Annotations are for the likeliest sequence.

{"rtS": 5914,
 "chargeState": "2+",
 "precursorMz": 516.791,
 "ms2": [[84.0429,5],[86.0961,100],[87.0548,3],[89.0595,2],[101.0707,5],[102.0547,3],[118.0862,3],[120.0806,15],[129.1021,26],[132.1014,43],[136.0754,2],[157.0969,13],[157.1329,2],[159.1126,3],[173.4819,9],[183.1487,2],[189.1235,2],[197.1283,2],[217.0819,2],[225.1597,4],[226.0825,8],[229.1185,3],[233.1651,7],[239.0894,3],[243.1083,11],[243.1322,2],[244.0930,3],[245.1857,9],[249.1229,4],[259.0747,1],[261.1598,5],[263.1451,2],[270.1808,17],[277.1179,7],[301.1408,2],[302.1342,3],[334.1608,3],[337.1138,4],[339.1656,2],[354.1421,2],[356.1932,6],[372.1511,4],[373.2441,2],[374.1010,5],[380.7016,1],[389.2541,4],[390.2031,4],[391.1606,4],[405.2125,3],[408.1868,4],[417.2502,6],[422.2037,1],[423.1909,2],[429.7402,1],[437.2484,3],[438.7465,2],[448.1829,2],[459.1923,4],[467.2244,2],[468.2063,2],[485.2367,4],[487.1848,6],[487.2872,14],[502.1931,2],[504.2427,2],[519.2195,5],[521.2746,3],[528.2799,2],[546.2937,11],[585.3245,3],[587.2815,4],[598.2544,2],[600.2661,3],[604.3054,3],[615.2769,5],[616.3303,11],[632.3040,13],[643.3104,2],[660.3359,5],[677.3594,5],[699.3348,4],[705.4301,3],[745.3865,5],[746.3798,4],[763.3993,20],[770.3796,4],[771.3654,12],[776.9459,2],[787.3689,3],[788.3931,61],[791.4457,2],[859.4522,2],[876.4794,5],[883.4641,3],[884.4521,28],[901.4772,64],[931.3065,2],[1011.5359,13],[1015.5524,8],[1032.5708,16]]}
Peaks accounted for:
132.1014 y1 +L
245.1857 y2 +L
373.2441 y3 +Q
487.2872 y4 +N
616.3303 y5 +E
763.3993 y6 +F
876.4794 y7 +L
157.0969 b2 +GV
270.1808 b3 +L
417.2502 b4 +F
546.2937 b5 +E
660.3359 b6 +N
788.3931 b7 +Q
901.4772 b8 +L
745.3865 y6-18
859.4522 y7-17
528.2799 b5-18
643.3104 b6-17
770.3796 b7-18
771.3654 b7-17
883.4641 b8-18
884.4521 b8-17
129.1021 a2
389.2541 a4
1032.5708 prec
226.0825 int. EN-18
233.1651 int. LF-28
243.1083 int. NQ
244.0930 int. EN
249.1229 int. FE-28
261.1598 int. LF
277.1179 int. FE
354.1421 int. ENQ-18
356.1932 int. NQL
372.1511 int. ENQ
390.2031 int. LFE
391.1606 int. FEN
485.2367 int. ENQL
504.2427 int. LFEN
519.2195 int. FENQ
84.0429 E-18 immonium
86.0961 L/I immonium
87.0548 N immonium
101.0707 Q immonium
102.0547 E immonium
120.0806 F immonium
Rank 1: GVLFENQLL
Probability: 0.99
Chemical formula: C48H77N11O14
Matched intensity: 77%
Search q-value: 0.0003
Neutral mass: 1031.567 Da
Order not shown by the fragments: G1-V2

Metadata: This sample is of Homo sapiens origin. Sample conditions: run type: fraction series; strain: SK-N-MC expressing HLA-A*02:01; material: cells; health: Ewing sarcoma; treatment: untreated; extract: HLA class I peptides (bb7.2 immunoprecipitation); fraction: 3. The analysis was done without digesting the sample with a protease. Mass spectrometer: Orbitrap Fusion.